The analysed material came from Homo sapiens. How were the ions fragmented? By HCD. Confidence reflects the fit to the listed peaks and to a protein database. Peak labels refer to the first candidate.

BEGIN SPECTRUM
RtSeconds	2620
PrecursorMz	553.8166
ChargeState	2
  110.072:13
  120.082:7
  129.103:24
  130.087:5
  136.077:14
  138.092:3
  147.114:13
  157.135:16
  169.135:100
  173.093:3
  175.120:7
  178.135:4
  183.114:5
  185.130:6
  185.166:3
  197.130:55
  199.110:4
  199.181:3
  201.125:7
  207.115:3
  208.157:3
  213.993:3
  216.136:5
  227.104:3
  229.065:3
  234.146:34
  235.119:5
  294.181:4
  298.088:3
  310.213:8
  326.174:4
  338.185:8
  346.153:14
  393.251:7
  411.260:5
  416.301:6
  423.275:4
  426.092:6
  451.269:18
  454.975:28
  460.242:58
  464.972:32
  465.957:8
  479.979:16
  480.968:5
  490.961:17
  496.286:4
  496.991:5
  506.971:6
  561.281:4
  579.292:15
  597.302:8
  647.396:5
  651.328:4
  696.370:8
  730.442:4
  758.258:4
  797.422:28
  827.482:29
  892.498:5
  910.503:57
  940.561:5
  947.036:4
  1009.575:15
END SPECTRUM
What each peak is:
mz,ion
147.114,y1
234.146,y2
460.242,y4
597.302,y5
696.370,y6
797.422,y7
910.503,y8
1009.575,y9
197.130,b2
310.213,b3
411.260,b4
647.396,b6
129.103,y1-H2O
130.087,y1-NH3
216.136,y2-H2O
579.292,y5-H2O
892.498,y8-H2O
496.286,y9-H2O^2
393.251,b4-H2O
169.135,a2
183.114,int TV-H2O
199.110,int PE-CO
201.125,int TV
227.104,int PE
235.119,int HP
338.185,int TVH
451.269,int LTVH
110.072,immonium H
Ranked matches:
* PVLTVHPESK, probability 99%
Modifications: none | Chemical formula: C50H83N13O15 | Theoretical neutral mass: 1105.6132 Da | Error: +5.0 ppm | Backbone bonds with an ion: 8 of 9 | Protein: Pinin (PNN, Q9H307)